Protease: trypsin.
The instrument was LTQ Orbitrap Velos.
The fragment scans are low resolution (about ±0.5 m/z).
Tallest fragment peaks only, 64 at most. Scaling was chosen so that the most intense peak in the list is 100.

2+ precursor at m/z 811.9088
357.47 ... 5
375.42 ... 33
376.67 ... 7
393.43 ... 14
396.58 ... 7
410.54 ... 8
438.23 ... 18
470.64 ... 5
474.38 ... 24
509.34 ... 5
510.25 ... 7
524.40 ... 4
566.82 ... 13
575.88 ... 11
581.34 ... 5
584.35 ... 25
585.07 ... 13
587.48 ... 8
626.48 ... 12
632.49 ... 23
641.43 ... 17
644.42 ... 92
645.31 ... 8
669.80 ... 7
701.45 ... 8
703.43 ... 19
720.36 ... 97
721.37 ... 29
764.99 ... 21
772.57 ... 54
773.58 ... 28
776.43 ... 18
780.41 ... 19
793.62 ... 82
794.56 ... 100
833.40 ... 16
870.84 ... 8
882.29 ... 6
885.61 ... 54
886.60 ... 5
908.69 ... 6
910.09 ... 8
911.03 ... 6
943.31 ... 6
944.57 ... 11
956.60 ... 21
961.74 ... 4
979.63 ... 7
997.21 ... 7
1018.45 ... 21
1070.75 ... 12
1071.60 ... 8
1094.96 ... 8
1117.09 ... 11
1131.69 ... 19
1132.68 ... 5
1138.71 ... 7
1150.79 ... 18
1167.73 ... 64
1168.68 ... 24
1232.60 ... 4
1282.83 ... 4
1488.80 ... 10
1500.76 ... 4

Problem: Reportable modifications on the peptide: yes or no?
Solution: No, there is none to report.

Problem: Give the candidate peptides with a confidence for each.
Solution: {"EPDNPNALQGLVEAR": "99%"}

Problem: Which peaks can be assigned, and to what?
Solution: y3 +EAR = 375.42 | y4 +V = 474.38 | y5 +L = 587.48 | y6 +G = 644.42 | y7 +Q = 772.57 | y8 +L = 885.61 | y9 +A = 956.60 | y10 +N = 1070.75 | y11 +P = 1167.73 | y11^2 = 584.35 | y12^2 +N = 641.43 | b9 = 979.63 | y6-H2O = 626.48 | y11-NH3 = 1150.79 | y12-H2O^2 = 632.49 | b4-H2O = 438.23 | b7-H2O = 720.36 | b8-H2O = 833.40 | b10-H2O = 1018.45 | b11-H2O = 1131.69 | y6+i = 645.31 | y7+i = 773.58 | y8+i = 886.60 | y10+i = 1071.60 | y11+i = 1168.68

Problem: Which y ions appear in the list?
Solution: y3, y4, y5, y6, y7, y8, y9, y10, y11 and y12.

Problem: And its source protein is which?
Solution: Sll0931 protein (sll0931, P72868), residues 72 to 86.